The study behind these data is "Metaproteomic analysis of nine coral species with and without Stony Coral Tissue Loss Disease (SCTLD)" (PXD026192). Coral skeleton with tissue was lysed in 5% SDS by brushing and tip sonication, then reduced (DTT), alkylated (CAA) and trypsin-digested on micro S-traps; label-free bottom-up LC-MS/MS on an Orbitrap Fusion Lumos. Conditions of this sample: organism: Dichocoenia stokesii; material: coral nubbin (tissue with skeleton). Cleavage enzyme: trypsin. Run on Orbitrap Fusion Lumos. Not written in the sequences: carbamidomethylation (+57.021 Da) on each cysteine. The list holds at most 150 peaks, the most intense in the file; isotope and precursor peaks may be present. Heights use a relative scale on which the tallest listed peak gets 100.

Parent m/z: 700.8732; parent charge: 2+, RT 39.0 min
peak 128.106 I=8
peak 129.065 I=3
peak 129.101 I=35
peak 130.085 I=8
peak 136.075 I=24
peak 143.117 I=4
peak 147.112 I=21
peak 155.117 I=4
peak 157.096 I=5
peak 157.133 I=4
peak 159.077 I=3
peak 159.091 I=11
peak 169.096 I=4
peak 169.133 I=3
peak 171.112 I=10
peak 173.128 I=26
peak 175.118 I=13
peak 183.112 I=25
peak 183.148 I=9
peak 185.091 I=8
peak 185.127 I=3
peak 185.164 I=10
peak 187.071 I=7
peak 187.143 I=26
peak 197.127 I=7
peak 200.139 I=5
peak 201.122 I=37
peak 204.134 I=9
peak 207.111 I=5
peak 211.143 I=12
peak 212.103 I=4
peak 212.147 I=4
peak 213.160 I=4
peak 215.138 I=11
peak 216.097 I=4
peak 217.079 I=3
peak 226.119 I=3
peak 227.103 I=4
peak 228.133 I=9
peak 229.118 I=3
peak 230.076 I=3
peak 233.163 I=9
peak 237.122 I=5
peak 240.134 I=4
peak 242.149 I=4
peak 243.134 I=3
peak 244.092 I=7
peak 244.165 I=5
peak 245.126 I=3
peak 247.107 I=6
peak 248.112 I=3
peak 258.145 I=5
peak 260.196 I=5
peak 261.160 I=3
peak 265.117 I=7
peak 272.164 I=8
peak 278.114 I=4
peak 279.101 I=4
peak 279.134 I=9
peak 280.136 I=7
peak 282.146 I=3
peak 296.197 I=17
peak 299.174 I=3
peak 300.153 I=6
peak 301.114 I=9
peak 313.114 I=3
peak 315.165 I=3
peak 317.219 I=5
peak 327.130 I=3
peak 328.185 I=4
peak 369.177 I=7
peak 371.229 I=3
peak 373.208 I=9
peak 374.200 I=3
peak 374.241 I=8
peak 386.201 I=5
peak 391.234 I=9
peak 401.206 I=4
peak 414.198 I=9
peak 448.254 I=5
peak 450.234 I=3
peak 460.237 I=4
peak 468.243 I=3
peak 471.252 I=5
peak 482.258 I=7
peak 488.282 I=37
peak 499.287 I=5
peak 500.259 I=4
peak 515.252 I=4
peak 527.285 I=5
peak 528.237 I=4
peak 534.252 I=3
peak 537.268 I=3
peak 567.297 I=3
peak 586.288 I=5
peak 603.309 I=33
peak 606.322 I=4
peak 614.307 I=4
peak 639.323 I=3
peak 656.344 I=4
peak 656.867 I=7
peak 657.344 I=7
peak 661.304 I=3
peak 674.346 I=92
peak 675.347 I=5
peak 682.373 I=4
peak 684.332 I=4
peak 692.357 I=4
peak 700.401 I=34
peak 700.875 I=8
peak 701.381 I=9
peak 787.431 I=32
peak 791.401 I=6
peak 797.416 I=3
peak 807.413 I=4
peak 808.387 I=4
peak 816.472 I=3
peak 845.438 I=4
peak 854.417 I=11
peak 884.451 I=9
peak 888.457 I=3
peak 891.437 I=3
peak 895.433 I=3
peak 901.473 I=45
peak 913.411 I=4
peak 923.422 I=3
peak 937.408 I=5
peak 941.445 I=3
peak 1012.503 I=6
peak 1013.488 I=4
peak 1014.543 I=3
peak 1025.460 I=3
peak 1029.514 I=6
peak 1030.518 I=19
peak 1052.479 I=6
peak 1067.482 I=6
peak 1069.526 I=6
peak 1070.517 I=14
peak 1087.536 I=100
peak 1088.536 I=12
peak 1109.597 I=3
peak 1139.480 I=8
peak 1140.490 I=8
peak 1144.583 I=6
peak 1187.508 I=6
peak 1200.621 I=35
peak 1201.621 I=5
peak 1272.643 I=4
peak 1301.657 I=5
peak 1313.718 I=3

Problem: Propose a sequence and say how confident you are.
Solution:
  VTLGENIADNGGLK, 99%

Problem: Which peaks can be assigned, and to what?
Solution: 147.11 [y1 +K], 260.20 [y2 +L], 317.22 [y3 +G], 374.24 [y4 +G], 488.28 [y5 +N], 603.31 [y6 +D], 674.35 [y7 +A], 787.43 [y8 +I], 901.47 [y9 +N], 1030.52 [y10 +E], 1087.54 [y11 +G], 1200.62 [y12 +L], 1301.66 [y13 +T], 201.12 [b2 +VT], 371.23 [b4 +LG], 614.31 [b6 +EN], 129.10 [y1-H2O], 130.09 [y1-NH3], 471.25 [y5-NH3], 586.29 [y6-NH3], 884.45 [y9-NH3], 1012.50 [y10-H2O], 1013.49 [y10-NH3], 1069.53 [y11-H2O], 1070.52 [y11-NH3], 183.11 [b2-H2O], 296.20 [b3-H2O], 482.26 [b5-H2O], 173.13 [a2], 692.36 [precursor-NH3++], 700.88 [precursor++], 143.12 [LG-CO internal], 157.13 [IA-CO internal], 159.08 [GE-CO internal], 171.11 [LG internal], 185.13 [IA internal], 187.07 [GE internal], 187.14 [TL-CO internal], 197.13 [TL-H2O internal], 200.14 [NI-CO internal], 215.14 [TL internal], 216.10 [EN-CO internal], 228.13 [NI internal], 230.08 [DN internal], 244.09 [EN internal], 282.15 [LGE-H2O internal], 300.15 [LGE internal], 301.11 [GEN internal], 414.20 [LGEN internal], 675.35 [y7 iso1], 701.38 [precursor++ iso1], 1088.54 [y11 iso1], 1201.62 [y12 iso1]

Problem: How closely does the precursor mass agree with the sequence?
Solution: With a calculated m/z of 700.8726, the error comes to +0.8 ppm.

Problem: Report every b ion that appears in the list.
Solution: b2, b4 and b6.

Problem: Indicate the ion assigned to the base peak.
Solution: You are looking at y11 at m/z 1087.536, which corresponds to the last 11 residues (GENIADNGGLK), charge 1+.

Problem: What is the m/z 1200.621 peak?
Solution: You are looking at y12 at m/z 1200.621, which corresponds to the last 12 residues (LGENIADNGGLK), charge 1+.